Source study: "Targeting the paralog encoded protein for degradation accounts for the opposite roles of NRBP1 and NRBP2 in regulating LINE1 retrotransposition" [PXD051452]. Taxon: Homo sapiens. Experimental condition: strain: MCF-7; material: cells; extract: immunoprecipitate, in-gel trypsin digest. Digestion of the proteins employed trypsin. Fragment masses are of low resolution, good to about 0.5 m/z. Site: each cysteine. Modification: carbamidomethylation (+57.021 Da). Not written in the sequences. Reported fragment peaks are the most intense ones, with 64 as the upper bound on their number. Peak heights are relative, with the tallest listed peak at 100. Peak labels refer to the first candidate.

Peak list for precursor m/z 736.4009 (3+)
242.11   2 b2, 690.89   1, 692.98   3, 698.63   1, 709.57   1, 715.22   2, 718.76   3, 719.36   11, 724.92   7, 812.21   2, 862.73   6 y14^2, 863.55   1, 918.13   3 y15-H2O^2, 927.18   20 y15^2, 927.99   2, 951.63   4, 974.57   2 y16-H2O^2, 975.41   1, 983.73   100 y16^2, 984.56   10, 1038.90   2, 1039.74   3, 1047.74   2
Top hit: LQLETEIE[Methyl]ALKEELLFM[Oxidation]K
P(correct): 0.10
Next best: LQLETEIEALKE[Methyl]ELLFM[Oxidation]K (confidence 0.10); LQLETEIEALKEE[Methyl]LLFM[Oxidation]K (confidence 0.10); other (confidence 0.70)
Localization is not certain.